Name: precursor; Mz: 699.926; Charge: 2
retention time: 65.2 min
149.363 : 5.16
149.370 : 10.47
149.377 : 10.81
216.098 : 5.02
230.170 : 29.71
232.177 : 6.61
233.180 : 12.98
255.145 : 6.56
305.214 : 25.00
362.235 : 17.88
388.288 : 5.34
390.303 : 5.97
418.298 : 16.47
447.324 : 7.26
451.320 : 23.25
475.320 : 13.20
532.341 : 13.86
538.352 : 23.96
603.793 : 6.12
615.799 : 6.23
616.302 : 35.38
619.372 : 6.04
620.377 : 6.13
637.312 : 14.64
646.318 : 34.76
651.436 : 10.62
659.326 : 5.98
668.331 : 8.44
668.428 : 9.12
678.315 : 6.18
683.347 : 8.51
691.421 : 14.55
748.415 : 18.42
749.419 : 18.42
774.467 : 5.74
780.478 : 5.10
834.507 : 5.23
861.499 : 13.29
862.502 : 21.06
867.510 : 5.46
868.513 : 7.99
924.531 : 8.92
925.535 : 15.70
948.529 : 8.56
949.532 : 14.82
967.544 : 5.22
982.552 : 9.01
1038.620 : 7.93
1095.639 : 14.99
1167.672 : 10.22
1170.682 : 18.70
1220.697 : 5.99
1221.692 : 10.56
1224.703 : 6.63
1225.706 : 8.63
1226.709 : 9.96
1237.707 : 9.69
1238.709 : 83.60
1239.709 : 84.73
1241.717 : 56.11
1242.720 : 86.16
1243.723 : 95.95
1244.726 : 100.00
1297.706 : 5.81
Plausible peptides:
1) [TMTpro]-GLGSELSK[TMTpro] (confidence 90%)
Modifications: a TMTpro tag on the N-terminus and a TMTpro tag on K8 | Molecular formula: C49[13C]14H109N11[15N]4O19 | Calculated mass: 1397.8375 Da | Explained intensity: 17% | Cleavages seen: 7 of 7 | Observed mass: 1397.837 Da
Labelled peaks: 305.21 = tag ion; 538.35 = y2; 451.32 = y1; 748.42 = b5; 362.24 = b1; 532.34 = b3; 861.50 = b6; 475.32 = b2; 651.44 = y3; 924.53 = y6; 948.53 = b7; 447.32 = a2; 619.37 = b4; 867.51 = y5; 780.48 = y4

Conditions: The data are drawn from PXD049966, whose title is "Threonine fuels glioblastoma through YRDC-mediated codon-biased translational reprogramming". Sample organism: Homo sapiens. Experimental condition: strain: GSC456; material: glioblastoma stem cells; health: glioblastoma; fraction: 04. Digest: trypsin. Instrument: Orbitrap Fusion Lumos (fragmentation by HCD).